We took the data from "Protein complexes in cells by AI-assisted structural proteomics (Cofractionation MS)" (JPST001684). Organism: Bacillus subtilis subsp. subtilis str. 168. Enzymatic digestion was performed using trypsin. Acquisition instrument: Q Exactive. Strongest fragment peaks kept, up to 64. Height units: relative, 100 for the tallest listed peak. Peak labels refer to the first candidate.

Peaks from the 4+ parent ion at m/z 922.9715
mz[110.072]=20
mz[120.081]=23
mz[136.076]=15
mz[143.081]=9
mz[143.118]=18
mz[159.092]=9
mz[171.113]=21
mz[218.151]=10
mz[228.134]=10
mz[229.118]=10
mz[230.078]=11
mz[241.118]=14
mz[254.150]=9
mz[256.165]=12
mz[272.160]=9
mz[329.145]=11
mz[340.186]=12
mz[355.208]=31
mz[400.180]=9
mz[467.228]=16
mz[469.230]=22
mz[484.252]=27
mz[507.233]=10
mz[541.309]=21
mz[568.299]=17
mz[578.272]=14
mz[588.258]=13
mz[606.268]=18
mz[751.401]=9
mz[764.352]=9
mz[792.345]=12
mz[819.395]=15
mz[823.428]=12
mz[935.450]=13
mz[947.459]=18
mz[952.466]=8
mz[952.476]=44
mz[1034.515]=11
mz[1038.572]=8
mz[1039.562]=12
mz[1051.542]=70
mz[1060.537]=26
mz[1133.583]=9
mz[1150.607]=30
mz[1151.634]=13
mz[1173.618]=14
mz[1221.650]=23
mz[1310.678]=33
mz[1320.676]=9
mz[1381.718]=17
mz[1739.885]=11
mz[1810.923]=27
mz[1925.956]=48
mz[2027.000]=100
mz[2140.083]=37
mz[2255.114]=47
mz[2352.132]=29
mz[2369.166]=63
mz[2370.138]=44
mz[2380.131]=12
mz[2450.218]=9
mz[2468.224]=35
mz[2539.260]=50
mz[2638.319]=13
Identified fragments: none made
Interpretation: none found
Observed mass: 3687.857 Da